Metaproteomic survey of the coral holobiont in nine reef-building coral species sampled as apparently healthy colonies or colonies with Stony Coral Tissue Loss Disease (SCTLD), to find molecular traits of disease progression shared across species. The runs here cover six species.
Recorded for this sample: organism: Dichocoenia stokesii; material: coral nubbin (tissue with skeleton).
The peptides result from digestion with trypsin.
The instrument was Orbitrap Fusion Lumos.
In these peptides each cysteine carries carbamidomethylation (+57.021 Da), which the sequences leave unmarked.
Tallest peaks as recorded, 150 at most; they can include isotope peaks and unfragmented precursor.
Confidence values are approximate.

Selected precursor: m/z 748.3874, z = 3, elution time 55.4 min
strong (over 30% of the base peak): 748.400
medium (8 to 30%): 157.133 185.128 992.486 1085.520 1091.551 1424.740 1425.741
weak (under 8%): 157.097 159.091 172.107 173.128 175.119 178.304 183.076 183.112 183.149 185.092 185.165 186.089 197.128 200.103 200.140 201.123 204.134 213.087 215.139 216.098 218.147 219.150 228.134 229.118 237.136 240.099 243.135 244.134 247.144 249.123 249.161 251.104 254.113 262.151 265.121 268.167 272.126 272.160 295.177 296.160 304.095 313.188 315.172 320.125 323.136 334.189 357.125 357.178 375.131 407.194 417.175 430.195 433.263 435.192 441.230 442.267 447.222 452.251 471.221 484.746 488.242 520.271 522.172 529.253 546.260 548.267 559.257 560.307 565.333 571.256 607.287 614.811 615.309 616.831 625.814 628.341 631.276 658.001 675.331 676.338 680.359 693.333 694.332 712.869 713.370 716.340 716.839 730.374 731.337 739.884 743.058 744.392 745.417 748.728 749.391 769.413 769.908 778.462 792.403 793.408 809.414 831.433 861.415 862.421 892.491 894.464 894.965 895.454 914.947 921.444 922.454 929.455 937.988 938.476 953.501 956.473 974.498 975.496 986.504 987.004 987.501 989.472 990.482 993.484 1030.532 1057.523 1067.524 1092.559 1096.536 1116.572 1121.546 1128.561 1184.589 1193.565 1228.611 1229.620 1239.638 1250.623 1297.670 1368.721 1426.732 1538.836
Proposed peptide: ALSPSSYLPVHVAEVFNQER 99%
PTMs: none
Molecular formula: C101H155N27O31
Mass error: +1.0 ppm
Share of listed intensity explained: 33%
Bond coverage: 14 of 19
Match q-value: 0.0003
Observed mass: 2242.140 Da
What each peak is: 157.133 (a2) | 175.119 (y1) | 185.128 (b2) | 254.113 (int. SPS-H2O) | 265.121 (y4-NH3²⁺) | 272.126 (int. SPS) | 272.160 (b3) | 334.189 (int. PVH) | 435.192 (int. PSSY) | 546.260 (y4) | 614.811 (y10²⁺) | 615.309 (y10²⁺ M+1) | 658.001 (y17³⁺) | 675.331 (y5-H2O) | 676.338 (y5-H2O M+1) | 693.333 (y5) | 694.332 (y5 M+1) | 712.869 (y12²⁺) | 713.370 (y12²⁺ M+1) | 769.413 (y13²⁺) | 769.908 (y13²⁺ M+1) | 792.403 (y6) | 793.408 (y6 M+1) | 894.464 (y15²⁺) | 894.965 (y15²⁺ M+1) | 921.444 (y7) | 922.454 (y7 M+1) | 929.455 (y16-NH3²⁺) | 937.988 (y16²⁺) | 986.504 (y17²⁺) | 992.486 (y8) | 993.484 (y8 M+1) | 1091.551 (y9) | 1092.559 (y9 M+1) | 1228.611 (y10) | 1229.620 (y10 M+1) | 1424.740 (y12) | 1425.741 (y12 M+1) | 1426.732 (y12 M+2)
Further peaks fit a co-eluting peptide: DGMAM(ox)LWDLNEGK, 2+, precursor 748.33. Ions: 204.134 (y2) | 304.095 (b3) | 375.131 (b4) | 447.222 (y4) | 522.172 (b5) | 560.307 (y5) | 861.415 (y7) | 974.498 (y8)